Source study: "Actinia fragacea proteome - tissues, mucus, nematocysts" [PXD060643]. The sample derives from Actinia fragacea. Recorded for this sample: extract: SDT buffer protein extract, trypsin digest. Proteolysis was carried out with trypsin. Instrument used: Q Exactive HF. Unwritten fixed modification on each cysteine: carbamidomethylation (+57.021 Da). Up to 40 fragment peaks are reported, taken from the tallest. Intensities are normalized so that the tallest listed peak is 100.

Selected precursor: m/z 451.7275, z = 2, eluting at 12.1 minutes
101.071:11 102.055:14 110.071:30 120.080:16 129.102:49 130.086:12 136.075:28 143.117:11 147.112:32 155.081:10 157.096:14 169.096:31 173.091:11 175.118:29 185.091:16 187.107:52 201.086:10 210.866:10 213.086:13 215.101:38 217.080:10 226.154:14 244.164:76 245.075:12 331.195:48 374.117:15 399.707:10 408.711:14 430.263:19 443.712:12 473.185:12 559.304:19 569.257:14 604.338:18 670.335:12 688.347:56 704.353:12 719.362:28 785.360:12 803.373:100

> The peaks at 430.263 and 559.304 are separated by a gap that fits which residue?
A gap of 129.041 fits glutamate (E), residue mass 129.043.

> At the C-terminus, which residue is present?
That is lysine (K).

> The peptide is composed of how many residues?
Number of residues: 8.

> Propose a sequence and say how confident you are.
VDEEVSPK
Est. probability: 99%

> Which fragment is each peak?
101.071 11 ?
102.055 14 imm(E)
110.071 30 ?
120.080 16 ?
129.102 49 y1-H2O
130.086 12 y1-NH3
136.075 28 ?
143.117 11 ?
147.112 32 y1
155.081 10 ?
157.096 14 int SP-CO
169.096 31 ?
173.091 11 ?
175.118 29 ?
185.091 16 int SP
187.107 52 a2
201.086 10 ?
210.866 10 ?
213.086 13 ?
215.101 38 b2
217.080 10 int DE-CO
226.154 14 y2-H2O
244.164 76 y2
245.075 12 int DE
331.195 48 y3
374.117 15 int DEE
399.707 10 ?
408.711 14 ?
430.263 19 y4
443.712 12 ?
473.185 12 b4
559.304 19 y5
569.257 14 ?
604.338 18 ?
670.335 12 y6-H2O
688.347 56 y6
704.353 12 ?
719.362 28 ?
785.360 12 y7-H2O
803.373 100 y7

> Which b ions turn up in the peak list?
b2 and b4.

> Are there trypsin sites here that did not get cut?
There are none.

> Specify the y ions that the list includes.
y1, y2, y3, y4, y5, y6 and y7.